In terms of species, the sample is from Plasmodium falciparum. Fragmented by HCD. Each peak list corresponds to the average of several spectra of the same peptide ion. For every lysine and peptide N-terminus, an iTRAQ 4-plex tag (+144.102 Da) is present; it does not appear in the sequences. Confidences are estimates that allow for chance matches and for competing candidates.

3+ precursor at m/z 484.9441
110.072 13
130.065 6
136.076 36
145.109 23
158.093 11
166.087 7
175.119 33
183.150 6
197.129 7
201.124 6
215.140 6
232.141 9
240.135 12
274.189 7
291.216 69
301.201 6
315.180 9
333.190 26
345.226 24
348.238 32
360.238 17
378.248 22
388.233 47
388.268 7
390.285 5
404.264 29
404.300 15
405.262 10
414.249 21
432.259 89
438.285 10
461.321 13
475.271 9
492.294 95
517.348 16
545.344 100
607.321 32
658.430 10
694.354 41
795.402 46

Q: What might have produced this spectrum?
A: STVLITSDFGLR
Probability correct: 0.99

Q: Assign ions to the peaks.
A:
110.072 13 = n/a
130.065 6 = n/a
136.076 36 = n/a
145.109 23 = tag ion
158.093 11 = y1-NH3
166.087 7 = n/a
175.119 33 = y1
183.150 6 = n/a
197.129 7 = internal IT-H2O
201.124 6 = internal TV
215.140 6 = internal IT
232.141 9 = b1
240.135 12 = n/a
274.189 7 = n/a
291.216 69 = n/a
301.201 6 = n/a
315.180 9 = b2-H2O
333.190 26 = b2
345.226 24 = y3
348.238 32 = n/a
360.238 17 = n/a
378.248 22 = n/a
388.233 47 = n/a
388.268 7 = n/a
390.285 5 = n/a
404.264 29 = a3
404.300 15 = n/a
405.262 10 = a3+i
414.249 21 = b3-H2O
432.259 89 = b3
438.285 10 = n/a
461.321 13 = n/a
475.271 9 = y4-NH3
492.294 95 = y4
517.348 16 = a4
545.344 100 = b4
607.321 32 = y5
658.430 10 = b5
694.354 41 = y6
795.402 46 = y7

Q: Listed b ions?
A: b1, b2, b3, b4 and b5.